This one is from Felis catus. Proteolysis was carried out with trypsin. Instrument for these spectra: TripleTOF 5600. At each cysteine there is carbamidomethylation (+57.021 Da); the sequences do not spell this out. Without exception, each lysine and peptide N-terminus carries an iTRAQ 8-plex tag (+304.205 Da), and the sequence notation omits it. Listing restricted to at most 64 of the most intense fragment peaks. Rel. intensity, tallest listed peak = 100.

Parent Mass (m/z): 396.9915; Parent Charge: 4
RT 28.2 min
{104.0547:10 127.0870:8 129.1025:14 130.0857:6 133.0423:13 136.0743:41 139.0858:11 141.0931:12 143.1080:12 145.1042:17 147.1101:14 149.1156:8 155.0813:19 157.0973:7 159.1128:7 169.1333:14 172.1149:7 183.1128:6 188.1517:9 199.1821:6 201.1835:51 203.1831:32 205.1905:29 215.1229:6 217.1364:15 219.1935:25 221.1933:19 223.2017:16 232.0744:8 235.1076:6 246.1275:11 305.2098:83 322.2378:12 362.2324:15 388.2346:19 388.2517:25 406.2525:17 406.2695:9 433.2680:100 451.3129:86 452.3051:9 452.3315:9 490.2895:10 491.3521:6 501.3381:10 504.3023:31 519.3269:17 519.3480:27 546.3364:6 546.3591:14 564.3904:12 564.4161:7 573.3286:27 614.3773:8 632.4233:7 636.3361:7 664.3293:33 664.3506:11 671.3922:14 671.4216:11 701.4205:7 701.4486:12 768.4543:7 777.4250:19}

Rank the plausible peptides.
  QACILMIK, very high, 99%

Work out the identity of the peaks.
imm. M at 104.0547; imm. C(cam) at 133.0423; cleaved tag at 305.2098; b1 at 433.2680; y1 at 451.3129; b2 at 504.3023; y2 at 564.3904; a3 at 636.3361; b3 at 664.3293; b4 at 777.4250

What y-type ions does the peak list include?
y1 and y2.